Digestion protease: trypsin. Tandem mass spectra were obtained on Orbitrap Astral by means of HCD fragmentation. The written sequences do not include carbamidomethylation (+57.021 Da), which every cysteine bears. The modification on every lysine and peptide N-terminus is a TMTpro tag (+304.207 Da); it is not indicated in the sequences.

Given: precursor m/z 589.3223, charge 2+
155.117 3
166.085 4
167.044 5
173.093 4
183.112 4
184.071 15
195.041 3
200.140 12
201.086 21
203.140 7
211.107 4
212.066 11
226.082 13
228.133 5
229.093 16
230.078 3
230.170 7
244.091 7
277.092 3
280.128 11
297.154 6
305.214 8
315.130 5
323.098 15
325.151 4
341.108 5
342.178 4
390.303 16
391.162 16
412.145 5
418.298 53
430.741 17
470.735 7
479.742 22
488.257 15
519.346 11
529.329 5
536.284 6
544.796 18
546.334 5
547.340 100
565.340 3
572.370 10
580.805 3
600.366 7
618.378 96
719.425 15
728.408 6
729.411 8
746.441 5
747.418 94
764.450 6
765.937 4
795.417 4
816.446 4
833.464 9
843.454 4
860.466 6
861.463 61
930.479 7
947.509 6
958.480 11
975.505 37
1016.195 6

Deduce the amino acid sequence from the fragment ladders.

The neutral mass is 1176.630 Da for the 2+ precursor at m/z 589.3223.

b ions read from the N-terminal end; the starting point is a proton (1.007):
b1 418.298: +417.291 = L/I with the terminal +304.21
b2 547.340: +129.042 = E
b3 618.378: +71.038 = A
b4 747.418: +129.040 = E
b5 861.463: +114.045 = N
b6 975.505: +114.042 = N
Mass difference, last b ion to MH+ minus H2O: 184.12 = a gap (could be A + L/I, in either order)

The steps fix LEAENN[gap 184.12], where a mass stands for residues that they leave open. L stands for leucine or isoleucine, which have the same mass.

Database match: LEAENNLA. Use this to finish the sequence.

184.12 = LA (calculated 184.121)
Total: 1176.631 Da calculated, 1176.630 Da from the precursor.

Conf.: almost certain
Peak annotations: 173.093 int. EA-CO, 200.140 int. NL-CO, 201.086 int. EA, 203.140 y2, 226.082 int. EN-H2O, 228.133 int. NL, 229.093 int. NN, 244.091 int. EN, 305.214 whole tag, 315.130 int. AEN, 342.178 int. NNL, 390.303 a1, 418.298 b1, 519.346 a2, 529.329 b2-H2O, 547.340 b2, 580.805 parent-NH3^2+, 600.366 b3-H2O, 618.378 b3, 719.425 a4, 729.411 b4-H2O, 747.418 b4, 833.464 a5, 843.454 b5-H2O, 861.463 b5, 947.509 a6, 958.480 b6-NH3, 975.505 b6